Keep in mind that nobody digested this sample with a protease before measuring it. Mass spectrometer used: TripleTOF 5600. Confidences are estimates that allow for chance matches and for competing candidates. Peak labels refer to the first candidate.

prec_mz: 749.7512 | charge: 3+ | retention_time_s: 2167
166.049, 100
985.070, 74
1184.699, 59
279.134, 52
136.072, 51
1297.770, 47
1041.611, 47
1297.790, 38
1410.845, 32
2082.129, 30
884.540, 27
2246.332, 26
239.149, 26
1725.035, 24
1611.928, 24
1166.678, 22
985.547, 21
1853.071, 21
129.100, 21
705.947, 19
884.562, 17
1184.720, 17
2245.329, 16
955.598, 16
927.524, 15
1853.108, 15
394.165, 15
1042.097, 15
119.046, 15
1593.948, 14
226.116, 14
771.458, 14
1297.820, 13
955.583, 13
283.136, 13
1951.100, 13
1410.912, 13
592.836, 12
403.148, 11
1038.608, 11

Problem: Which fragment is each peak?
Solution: 166.049 y1 +M[Oxidation]; 279.134 y2 +I; 394.165 y3 +D; 771.458 b7; 884.540 b8 +I; 955.583 b9 +A; 1184.699 b11 +TQ; 592.836 b11 2+; 1297.770 b12 +L; 1410.845 b13 +L; 705.947 b13 2+; 1611.928 b15 +SN; 1725.035 b16 +L; 927.524 b17 2+ +E; 985.070 b18 2+ +D; 2082.129 b19 +I; 1041.611 b19 2+; 1038.608 b10-H2O; 1166.678 b11-H2O; 1593.948 b15-H2O; 1951.100 b18-H2O; 1042.097 b19 2+ iso1

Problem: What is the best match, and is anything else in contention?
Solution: APPVRHLIATQLLSNLEDIM[Oxidation]
Probability: 0.99

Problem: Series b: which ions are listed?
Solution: b7, b8, b9, b11, b12, b13, b15, b16, b17, b18 and b19.

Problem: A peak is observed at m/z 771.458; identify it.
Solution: It is b7 at m/z 771.458: the first 7 residues (APPVRHL), charge 1+.